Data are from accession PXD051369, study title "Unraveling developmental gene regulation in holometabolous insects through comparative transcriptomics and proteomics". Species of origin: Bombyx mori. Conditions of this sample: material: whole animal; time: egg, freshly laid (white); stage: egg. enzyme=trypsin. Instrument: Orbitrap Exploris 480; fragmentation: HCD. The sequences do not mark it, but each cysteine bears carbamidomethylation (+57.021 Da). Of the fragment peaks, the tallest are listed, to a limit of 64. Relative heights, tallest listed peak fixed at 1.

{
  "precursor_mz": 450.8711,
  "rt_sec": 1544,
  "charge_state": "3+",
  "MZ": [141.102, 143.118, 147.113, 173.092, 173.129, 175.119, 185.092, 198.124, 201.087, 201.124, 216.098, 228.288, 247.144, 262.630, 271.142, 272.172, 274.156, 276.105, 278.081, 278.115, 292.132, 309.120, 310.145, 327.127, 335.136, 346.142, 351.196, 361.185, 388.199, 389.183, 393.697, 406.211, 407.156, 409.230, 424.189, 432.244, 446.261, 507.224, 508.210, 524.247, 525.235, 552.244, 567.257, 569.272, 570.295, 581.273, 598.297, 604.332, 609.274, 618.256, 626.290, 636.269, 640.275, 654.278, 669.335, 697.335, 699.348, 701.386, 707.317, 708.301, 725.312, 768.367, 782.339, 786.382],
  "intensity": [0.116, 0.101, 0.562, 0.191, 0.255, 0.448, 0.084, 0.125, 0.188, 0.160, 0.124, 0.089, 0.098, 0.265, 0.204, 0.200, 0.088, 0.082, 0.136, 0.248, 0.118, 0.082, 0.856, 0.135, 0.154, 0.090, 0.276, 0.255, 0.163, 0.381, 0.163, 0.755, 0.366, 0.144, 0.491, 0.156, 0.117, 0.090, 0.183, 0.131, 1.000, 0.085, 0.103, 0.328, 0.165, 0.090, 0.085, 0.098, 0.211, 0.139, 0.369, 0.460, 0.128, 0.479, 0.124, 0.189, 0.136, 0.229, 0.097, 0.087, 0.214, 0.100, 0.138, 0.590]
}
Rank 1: KYNYGAETNM[+31.9898]K 0.90
Chemical formula: C57H87N15O21S
Error: -0.5 ppm
Organism: Bombyx mori
Measured neutral mass: 1349.591 Da
Fragment matches: 147.113 [y(1)], 173.092 [int. AE-CO], 201.087 [int. AE], 216.098 [int. TN], 274.156 [b(2)-H2O], 278.081 [int. NM[+31.9898]], 278.115 [int. YN], 292.132 [y(2)-H2O], 310.145 [y(2)], 335.136 [int. NYG], 388.199 [b(3)-H2O], 389.183 [b(3)-NH3], 406.211 [b(3)], 407.156 [y(3)-NH3], 424.189 [y(3)], 507.224 [y(4)-H2O], 508.210 [y(4)-NH3], 525.235 [y(4)], 552.244 [b(4)-NH3], 569.272 [b(4)], 598.297 [a(5)], 609.274 [b(5)-NH3], 626.290 [b(5)], 636.269 [y(5)-H2O], 654.278 [y(5)], 669.335 [a(6)], 697.335 [b(6)], 707.317 [y(6)-H2O], 725.312 [y(6)], 782.339 [y(7)]